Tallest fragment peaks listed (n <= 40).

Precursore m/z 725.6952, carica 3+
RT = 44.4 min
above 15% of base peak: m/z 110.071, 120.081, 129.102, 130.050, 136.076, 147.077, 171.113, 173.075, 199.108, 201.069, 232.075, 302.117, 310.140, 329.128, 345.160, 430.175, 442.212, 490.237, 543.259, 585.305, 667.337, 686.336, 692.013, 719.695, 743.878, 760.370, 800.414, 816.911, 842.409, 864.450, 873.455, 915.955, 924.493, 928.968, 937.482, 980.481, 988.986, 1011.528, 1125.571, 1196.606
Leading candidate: TPCQLLADHANSPNKKFYQ - very high
Modified residues: none
Chemical formula: C96H147N27O29S
Calculated monoisotopic mass: 2174.0579 Da
Error: +2.7 ppm
Bonds covered: 14 of 18
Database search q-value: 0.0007
Protein match: Trifunctional enzyme subunit alpha, mitochondrial (HADHA, P40939)
Protein positions: 745-763
Taxon: Homo sapiens
Observed mass: 2174.064 Da
Order taken from the database: A7-D8, P13-K15, K16-F17
Marked peaks: 110.071 [immonium H], 120.081 [immonium F], 130.050 [y1-NH3], 136.076 [immonium Y], 147.077 [y1], 171.113 [a2], 173.075 [internal-PC-CO], 199.108 [b2], 201.069 [internal-PC], 232.075 [internal-CQ], 302.117 [b3], 310.140 [y2], 329.128 [internal-PCQ], 345.160 [internal-CQL], 430.175 [b4], 442.212 [internal-PCQL], 490.237 [b9^2+], 543.259 [b5], 585.305 [y4], 667.337 [y11^2+], 692.013 [y18^3+], 719.695 [parent-H2O^3+], 760.370 [y13^2+], 816.911 [y14^2+], 842.409 [b8], 864.450 [y15-H2O^2+], 873.455 [y15^2+], 924.493 [y7], 928.968 [y16-NH3^2+], 937.482 [y16^2+], 980.481 [y17-NH3^2+], 988.986 [y17^2+], 1011.528 [y8], 1125.571 [y9], 1196.606 [y10]

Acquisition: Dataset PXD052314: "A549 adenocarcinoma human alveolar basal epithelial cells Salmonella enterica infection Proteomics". Species listed for the study: Escherichia coli and Homo sapiens. The peptides went into the measurement without being digested by a protease. The measurements used Orbitrap Exploris 480 as the mass spectrometer and HCD for fragmentation.